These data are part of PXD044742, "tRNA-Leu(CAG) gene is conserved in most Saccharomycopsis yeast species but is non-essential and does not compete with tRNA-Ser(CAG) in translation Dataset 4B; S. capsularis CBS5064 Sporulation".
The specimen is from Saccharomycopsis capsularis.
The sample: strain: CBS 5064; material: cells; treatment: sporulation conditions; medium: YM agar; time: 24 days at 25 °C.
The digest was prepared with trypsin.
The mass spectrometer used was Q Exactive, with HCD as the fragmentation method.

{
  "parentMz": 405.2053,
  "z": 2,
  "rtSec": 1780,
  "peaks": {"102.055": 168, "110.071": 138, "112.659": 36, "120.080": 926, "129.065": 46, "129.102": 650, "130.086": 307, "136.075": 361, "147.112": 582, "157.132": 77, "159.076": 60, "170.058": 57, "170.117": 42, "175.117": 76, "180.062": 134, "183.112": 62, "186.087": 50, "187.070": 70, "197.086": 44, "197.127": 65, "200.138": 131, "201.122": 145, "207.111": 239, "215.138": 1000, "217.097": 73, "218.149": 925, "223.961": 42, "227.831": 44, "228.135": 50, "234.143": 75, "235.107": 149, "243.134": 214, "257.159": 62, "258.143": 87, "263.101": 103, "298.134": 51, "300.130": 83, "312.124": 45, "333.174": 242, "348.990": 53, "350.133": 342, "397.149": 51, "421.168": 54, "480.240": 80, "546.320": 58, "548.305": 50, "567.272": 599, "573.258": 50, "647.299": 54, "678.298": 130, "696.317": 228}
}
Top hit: LESFDAK
Assignment confidence: 0.99
Other candidates: none
Chemical formula: C36H56N8O13
Calculated mass: 808.3967 Da
Error: -0.8 ppm
Share of listed intensity explained: 78%
Source protein: Mitochondrial nucleoid protein (DASC09_000580, A0AAV5QD75)
Measured neutral mass: 808.396 Da
Ion assignments: 102.055 (imm(E)) | 120.080 (imm(F)) | 129.102 (y1-H2O) | 130.086 (y1-NH3) | 147.112 (y1) | 159.076 (internal-DA-CO) | 187.070 (internal-DA) | 200.138 (y2-H2O) | 201.122 (y2-NH3) | 207.111 (internal-SF-CO) | 215.138 (a2) | 217.097 (internal-SF-H2O) | 218.149 (y2) | 235.107 (internal-SF) | 243.134 (b2) | 263.101 (internal-FD) | 333.174 (y3) | 350.133 (internal-SFD) | 421.168 (internal-SFDA) | 480.240 (y4) | 567.272 (y5) | 678.298 (y6-H2O) | 696.317 (y6)